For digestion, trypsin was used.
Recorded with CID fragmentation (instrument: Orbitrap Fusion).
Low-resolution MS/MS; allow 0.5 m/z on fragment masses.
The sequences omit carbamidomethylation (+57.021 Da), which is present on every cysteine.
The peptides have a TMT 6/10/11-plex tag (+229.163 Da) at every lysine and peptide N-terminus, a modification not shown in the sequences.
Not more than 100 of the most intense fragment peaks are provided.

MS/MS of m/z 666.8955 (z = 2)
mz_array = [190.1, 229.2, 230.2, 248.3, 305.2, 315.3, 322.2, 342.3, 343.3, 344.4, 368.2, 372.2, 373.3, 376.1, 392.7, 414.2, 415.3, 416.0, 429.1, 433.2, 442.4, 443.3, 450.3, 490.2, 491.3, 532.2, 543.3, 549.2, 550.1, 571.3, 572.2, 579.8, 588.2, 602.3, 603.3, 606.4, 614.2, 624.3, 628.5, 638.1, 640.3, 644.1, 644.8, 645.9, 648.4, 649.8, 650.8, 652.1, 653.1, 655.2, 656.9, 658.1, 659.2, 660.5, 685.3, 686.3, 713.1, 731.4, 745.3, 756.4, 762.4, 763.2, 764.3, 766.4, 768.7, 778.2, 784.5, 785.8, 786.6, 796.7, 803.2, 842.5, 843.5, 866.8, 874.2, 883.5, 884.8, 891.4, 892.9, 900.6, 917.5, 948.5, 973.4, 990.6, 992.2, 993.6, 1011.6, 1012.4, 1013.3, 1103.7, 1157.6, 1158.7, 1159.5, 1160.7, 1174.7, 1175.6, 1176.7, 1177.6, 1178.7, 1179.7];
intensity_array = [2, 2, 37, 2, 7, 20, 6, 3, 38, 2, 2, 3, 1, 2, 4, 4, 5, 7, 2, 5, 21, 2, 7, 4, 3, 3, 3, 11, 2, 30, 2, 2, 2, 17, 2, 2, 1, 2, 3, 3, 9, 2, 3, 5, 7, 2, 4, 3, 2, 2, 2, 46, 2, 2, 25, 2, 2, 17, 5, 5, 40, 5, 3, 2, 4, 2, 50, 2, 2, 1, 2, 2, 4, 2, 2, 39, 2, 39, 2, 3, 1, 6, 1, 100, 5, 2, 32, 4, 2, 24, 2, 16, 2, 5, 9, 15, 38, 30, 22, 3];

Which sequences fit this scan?
IVENVVQFR - very high

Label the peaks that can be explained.
y2 322.2; y3 450.3; y4 549.2; y5 648.4; y6 762.4; y7 891.4; y8 990.6; b1 343.3; b2 442.4; b3 571.3; b4 685.3; b5 784.5; b6 883.5; b7 1011.6; b8 1158.7; y2-NH3 305.2; y3-NH3 433.2; y4-NH3 532.2; y6-NH3 745.3; b7-H2O 993.6; a1 315.3; a2 414.2; a3 543.3; a5 756.4; precursor-H2O^2 658.1; b2+i 443.3; y4+i 550.1; b3+i 572.2; b4+i 686.3; y6+i 763.2; b7+i 1012.4; b8+i 1159.5

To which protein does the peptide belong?
Phosphoglycerate dehydrogenase (PAPYR_6384, A0ABQ8UHT1), residues 141 to 149.

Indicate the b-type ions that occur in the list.
b1, b2, b3, b4, b5, b6, b7 and b8.

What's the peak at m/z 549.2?
m/z 549.2 corresponds to y4, i.e. the last 4 residues (VQFR), charge 1+.

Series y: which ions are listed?
y2, y3, y4, y5, y6, y7 and y8.